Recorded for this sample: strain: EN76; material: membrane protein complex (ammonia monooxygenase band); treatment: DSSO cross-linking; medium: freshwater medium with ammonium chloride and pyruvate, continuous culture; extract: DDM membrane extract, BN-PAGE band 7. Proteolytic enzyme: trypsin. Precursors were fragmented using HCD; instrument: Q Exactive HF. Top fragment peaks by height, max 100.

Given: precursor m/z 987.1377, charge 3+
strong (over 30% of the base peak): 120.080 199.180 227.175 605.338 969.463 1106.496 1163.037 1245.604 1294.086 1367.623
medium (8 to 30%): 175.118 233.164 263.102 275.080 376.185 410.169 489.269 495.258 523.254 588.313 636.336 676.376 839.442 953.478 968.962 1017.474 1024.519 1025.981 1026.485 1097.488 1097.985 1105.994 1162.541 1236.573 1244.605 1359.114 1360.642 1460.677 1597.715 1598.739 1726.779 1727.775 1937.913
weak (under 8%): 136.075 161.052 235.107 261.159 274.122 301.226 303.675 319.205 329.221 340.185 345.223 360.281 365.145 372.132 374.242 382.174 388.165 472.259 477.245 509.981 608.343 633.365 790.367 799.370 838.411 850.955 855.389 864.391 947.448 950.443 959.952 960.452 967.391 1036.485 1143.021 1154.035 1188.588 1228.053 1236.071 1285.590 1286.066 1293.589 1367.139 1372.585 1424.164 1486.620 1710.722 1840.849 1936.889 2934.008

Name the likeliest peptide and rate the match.
ILFDFIC[Carbamidomethyl]NPIEHTDGYANYAPYGLR
Reliability: very high, 99%
Next best: -

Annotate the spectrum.
120.080,imm(F)
136.075,imm(Y)
175.118,y1+
199.180,a2+
227.175,b2+
233.164,LF-CO internal
235.107,YA internal
261.159,LF internal
263.102,FD internal
274.122,IC[Carbamidomethyl] internal
275.080,C[Carbamidomethyl]N internal
340.185,PIE internal
345.223,y3+
372.132,C[Carbamidomethyl]NP internal
374.242,b3+
376.185,LFD internal
388.165,IC[Carbamidomethyl]N internal
410.169,FDF internal
477.245,y8++
489.269,b4+
523.254,LFDF internal
588.313,y5-NH3+
605.338,y5+
608.343,a5+
636.336,b5+
676.376,y6+
790.367,y14-H2O++
799.370,y14++
839.442,y7+
855.389,y15-NH3++
953.478,y8+
960.452,y17-NH3++
968.962,y17++
969.463,y17++ isotope
1017.474,y18-NH3++
1024.519,y9+
1025.981,y18++
1026.485,y18++ isotope
1097.488,y19-NH3++
1097.985,y19-NH3++ isotope
1105.994,y19++
1154.035,y20-NH3++
1162.541,y20++
1236.071,y21++
1244.605,y11+
1245.604,y11+ isotope
1293.589,y22++
1460.677,y13+
1597.715,y14+
1726.779,y15+
1727.775,y15+ isotope

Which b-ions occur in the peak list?
b2, b3, b4 and b5.

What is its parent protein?
Radical SAM domain protein (NVIE_028400, A0A060HKS1), residues 56 to 80.

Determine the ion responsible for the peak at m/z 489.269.
m/z 489.269 is labelled b4+, which refers to the first 4 residues (ILFD), charge 1+.